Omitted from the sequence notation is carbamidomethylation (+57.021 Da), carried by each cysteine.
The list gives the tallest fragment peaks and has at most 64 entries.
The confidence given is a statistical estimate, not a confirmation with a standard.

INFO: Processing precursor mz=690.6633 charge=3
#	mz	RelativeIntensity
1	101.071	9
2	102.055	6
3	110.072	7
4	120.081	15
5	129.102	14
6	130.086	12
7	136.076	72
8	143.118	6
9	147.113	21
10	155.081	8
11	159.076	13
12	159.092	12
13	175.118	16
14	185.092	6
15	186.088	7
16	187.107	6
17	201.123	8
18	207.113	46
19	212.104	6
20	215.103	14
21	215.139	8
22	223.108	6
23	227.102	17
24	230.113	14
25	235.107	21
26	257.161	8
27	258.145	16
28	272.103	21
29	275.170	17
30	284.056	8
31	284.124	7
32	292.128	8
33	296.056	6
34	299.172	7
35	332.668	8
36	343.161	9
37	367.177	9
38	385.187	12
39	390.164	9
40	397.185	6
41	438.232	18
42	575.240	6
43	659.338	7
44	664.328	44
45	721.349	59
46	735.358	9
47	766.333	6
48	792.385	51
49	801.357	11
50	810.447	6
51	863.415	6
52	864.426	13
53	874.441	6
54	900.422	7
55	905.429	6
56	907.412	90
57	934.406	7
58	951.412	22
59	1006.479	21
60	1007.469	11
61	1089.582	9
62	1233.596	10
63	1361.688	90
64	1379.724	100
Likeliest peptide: AYSSQTGAAGGLVDAGPEYQK 0.99
Modified residues: none
Precursor mass error: -1.0 ppm
Explained intensity: 61%
Backbone bonds with an ion: 12 of 20
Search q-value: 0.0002
From protein: ATP synthase peripheral stalk subunit F6, mitochondrial (si:ch211-140m22.7, A0A8M3B5K9)
Location: 420-440
Species: Danio rerio
Order not fixed by the main ion series: A1-Y2, S3-A8, P17-E18
Peak assignments:
* 101.07 = Imm-Q
* 102.06 = Imm-E
* 129.10 = y1-18
* 130.09 = y1-17
* 136.08 = Imm-Y
* 147.11 = y1
* 155.08 = int(GP)
* 159.08 = int(TG)
* 186.09 = int(AGG)
* 187.11 = int(VD-28)
* 207.11 = a2
* 212.10 = int(QT-18)
* 215.10 = int(VD)
* 227.10 = int(PE)
* 230.11 = int(QT)
* 235.11 = b2
* 257.16 = y2-18
* 258.15 = y2-17
* 275.17 = y2
* 284.12 = int(GPE)
* 292.13 = int(YQ)
* 299.17 = int(AGGL)
* 332.67 = y5^2
* 343.16 = int(VDAG)
* 390.16 = int(PEY)
* 438.23 = y3
* 664.33 = y5
* 721.35 = y6
* 766.33 = b8
* 792.39 = y7
* 907.41 = y8
* 951.41 = b11
* 1006.48 = y9
* 1233.60 = y12

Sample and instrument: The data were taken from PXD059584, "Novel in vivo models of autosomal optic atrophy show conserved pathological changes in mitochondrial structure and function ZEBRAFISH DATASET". Source species: Danio rerio. Sample conditions: material: larval heads. Proteolysis: trypsin. For these measurements the instrument was Q Exactive. Fragment m/z values are singly charged equivalents where a charge could be assigned, and as recorded otherwise.